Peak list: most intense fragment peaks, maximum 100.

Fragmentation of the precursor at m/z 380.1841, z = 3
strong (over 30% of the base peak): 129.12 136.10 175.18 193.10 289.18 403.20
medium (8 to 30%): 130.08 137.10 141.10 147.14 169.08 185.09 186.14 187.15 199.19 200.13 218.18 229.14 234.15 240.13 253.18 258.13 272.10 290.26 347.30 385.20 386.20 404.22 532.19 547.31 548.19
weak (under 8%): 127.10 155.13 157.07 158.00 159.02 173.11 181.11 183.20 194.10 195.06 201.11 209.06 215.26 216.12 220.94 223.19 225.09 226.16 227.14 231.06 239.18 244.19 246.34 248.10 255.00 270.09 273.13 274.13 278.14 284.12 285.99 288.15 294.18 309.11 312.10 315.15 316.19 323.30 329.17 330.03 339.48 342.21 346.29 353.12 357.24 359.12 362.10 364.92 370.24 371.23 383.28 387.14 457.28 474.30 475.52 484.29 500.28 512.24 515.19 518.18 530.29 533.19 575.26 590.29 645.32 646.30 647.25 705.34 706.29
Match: Y[Phospho]AAERVPPR
Est. probability: 0.55
Lower-ranked matches: WKSMSNQEK picked at isotope +1 - 0.10
Neutral mass: 1137.530 Da
Labelled peaks under the best match: y1 (175.18), y2 (272.10), b2 (315.15), b3 (386.20), b4 (515.19), b4++ (258.13)

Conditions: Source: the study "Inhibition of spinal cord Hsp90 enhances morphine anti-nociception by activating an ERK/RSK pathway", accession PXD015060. Species sampled: Mus musculus. The mass spectrometer was Orbitrap Fusion Lumos. Fragment m/z values are accurate only to about 0.5.